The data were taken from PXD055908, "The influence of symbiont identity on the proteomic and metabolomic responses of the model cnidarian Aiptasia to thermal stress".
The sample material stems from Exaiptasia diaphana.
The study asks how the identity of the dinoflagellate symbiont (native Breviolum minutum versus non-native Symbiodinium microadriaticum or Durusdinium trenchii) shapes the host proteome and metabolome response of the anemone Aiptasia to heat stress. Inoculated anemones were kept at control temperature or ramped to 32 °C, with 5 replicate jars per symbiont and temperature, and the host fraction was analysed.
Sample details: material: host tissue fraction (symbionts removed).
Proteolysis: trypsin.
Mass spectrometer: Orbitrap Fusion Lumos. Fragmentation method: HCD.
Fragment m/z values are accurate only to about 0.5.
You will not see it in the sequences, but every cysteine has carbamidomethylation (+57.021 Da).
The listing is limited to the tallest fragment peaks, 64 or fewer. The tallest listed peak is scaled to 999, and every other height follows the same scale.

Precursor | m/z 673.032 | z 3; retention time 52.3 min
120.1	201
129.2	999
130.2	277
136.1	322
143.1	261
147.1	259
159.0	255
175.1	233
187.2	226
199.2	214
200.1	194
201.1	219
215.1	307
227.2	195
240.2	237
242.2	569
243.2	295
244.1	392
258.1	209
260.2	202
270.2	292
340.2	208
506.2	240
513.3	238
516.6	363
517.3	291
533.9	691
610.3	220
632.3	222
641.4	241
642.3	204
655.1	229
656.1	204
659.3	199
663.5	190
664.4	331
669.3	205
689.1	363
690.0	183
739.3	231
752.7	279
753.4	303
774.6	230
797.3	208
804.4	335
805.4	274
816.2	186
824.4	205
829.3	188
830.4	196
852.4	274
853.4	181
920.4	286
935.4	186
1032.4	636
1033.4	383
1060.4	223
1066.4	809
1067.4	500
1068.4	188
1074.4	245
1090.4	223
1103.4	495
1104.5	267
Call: AAEKLPEIVPGDKYPYAR
Estimated probability: 99%
Other candidates: none found
Mods: none
Molecular formula: C93H145N23O27
Intensity explained: 27%
Bonds covered: 10 of 17
Protein: Uncharacterized protein (A0A913X335)
Residues: 70-87
Precursor neutral mass: 2016.074 Da
Stretches of unproven order: E3-L5, P10-D12, P15-A17
Assigned peaks:
136.1 imm. Y
143.1 b(2)
175.1 y(1)
244.1 a(3)
506.2 y(4)
513.3 b(5)
533.9 y(9)^2+
610.3 b(6)
669.3 y(5)
739.3 b(7)
797.3 y(6)
852.4 b(8)
853.4 b(8) M+1
1066.4 y(9)
1067.4 y(9) M+1